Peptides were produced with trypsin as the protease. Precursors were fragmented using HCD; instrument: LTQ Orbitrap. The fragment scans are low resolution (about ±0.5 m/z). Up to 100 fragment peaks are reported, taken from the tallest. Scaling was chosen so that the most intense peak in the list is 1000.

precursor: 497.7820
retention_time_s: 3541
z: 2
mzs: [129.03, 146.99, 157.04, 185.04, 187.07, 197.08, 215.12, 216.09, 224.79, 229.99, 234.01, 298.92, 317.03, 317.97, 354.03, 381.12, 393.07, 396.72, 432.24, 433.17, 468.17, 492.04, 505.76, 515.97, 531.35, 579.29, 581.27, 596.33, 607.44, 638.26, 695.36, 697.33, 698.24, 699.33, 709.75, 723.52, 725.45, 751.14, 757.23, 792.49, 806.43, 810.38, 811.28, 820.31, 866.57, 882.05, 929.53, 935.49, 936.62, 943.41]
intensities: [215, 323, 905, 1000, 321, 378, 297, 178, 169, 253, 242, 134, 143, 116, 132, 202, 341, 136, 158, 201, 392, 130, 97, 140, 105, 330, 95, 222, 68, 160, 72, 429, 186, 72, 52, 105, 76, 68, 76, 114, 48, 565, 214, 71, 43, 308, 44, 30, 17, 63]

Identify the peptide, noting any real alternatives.
LALTQSFSK (confident, 98%)

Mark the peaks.
b2 185.04; a2 157.04; y7 810.38; y6 697.33; y4 468.17; y1 146.99; y2 234.01; y5 596.33; y1-H2O 129.03; y7 iso1 811.28; y3 381.12; y6 iso1 698.24; y8-H2O(2+) 432.24; y7-H2O(2+) 396.72; a8 820.31